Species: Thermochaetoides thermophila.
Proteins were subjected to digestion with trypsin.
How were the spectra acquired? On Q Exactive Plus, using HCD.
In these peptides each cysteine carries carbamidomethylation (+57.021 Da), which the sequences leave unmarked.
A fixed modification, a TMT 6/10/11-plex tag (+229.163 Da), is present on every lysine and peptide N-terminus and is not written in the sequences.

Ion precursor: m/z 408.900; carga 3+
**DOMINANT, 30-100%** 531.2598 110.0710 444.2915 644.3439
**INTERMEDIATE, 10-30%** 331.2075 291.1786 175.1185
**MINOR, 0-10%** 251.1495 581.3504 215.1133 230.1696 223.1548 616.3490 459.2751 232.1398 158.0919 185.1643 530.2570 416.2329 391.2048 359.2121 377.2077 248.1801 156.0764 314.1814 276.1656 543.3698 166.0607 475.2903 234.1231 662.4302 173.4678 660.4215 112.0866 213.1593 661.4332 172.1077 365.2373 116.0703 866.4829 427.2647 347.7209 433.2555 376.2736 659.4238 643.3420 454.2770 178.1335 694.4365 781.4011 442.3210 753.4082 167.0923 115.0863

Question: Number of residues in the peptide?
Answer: Length: 9 residues.

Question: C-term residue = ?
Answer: R, that is, arginine.

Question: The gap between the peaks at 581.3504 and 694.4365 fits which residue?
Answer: The spacing comes out at 113.0861. That corresponds to leucine or isoleucine (L/I), residue mass 113.0841.

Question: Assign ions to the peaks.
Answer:
ion	m/z
y1	175.1185
y2	232.1398
y3	331.2075
y4	444.2915
y5	581.3504
y5^2	291.1786
y6	694.4365
y6^2	347.7209
y8	866.4829
b1	359.2121
b2	416.2329
b3	531.2598
b4	644.3439
b5	781.4011
b5^2	391.2048
y1-NH3	158.0919
y2-NH3	215.1133
y3-NH3	314.1814
y4-NH3	427.2647
a4	616.3490
a5	753.4082
int(LV-CO)	185.1643
int(LV)	213.1593
int(LH-CO)	223.1548
int(LH)	251.1495
immonium H	110.0710
immonium R-NH3	112.0866
intact tag	230.1696

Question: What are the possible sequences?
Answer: EGDLHLVGR, very high, 99%

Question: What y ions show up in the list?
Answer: y1, y2, y3, y4, y5, y6 and y8.

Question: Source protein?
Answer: Sec39 domain-containing protein (CTHT_0065010, G0SG47, Chaetomium thermophilum), residues 131 to 139.